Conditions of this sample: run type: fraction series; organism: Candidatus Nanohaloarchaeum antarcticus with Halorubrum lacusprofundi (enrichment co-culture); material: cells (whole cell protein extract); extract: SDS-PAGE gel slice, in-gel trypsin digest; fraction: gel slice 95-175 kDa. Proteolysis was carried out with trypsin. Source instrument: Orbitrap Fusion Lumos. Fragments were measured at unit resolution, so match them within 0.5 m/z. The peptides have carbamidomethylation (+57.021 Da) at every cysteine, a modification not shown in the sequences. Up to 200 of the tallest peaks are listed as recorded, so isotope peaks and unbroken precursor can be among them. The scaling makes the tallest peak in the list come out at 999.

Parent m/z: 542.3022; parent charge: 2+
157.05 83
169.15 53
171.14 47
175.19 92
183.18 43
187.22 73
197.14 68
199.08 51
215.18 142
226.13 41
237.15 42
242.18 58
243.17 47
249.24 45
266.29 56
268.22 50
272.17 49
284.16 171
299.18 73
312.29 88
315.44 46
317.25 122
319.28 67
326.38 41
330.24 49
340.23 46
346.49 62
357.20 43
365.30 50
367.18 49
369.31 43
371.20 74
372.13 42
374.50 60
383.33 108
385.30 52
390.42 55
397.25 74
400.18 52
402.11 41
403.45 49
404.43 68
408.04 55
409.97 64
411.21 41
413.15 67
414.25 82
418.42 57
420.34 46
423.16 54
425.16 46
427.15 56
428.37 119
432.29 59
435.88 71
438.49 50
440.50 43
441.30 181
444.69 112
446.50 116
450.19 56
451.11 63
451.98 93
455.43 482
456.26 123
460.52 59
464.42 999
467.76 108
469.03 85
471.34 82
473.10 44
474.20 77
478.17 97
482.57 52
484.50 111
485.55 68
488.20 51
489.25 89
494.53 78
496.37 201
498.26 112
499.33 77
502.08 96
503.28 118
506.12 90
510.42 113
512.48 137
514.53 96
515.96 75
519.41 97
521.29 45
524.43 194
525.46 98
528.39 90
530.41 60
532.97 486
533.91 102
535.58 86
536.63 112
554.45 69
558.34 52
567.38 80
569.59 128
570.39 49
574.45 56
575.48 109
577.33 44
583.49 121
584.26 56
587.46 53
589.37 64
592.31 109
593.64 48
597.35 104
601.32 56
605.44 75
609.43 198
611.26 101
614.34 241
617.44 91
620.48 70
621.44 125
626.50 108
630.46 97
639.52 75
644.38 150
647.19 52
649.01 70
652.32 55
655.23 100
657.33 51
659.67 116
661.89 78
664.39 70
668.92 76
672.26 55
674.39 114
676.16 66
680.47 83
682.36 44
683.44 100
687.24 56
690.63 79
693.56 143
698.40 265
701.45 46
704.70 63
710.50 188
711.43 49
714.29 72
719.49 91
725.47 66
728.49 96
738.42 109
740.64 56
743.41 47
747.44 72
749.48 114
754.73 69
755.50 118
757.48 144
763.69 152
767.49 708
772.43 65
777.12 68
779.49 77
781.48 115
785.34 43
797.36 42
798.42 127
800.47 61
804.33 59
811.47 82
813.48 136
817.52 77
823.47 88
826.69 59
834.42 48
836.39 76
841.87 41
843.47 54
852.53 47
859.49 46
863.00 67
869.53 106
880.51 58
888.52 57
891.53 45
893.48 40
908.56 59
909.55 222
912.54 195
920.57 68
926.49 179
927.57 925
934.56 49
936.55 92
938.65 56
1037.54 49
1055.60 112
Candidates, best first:
1) GVCGTILVHK, confident, 99%
Modified residues: only the fixed ones | Matched intensity: 27% | Bond coverage: 7 of 9 | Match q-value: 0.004
Peak annotations: 157.05 b2 | 284.16 y2 | 299.18 b3-H2O | 317.25 b3 | 365.30 y3-H2O | 383.33 y3 | 455.43 y8-H2O++ | 464.42 y8++ | 496.37 y4 | 532.97 prec-H2O++ | 609.43 y5 | 701.45 b7 | 710.50 y6 | 711.43 y6 M+1 | 749.48 y7-H2O | 767.49 y7 | 800.47 b8 | 909.55 y8-H2O or a9 | 927.57 y8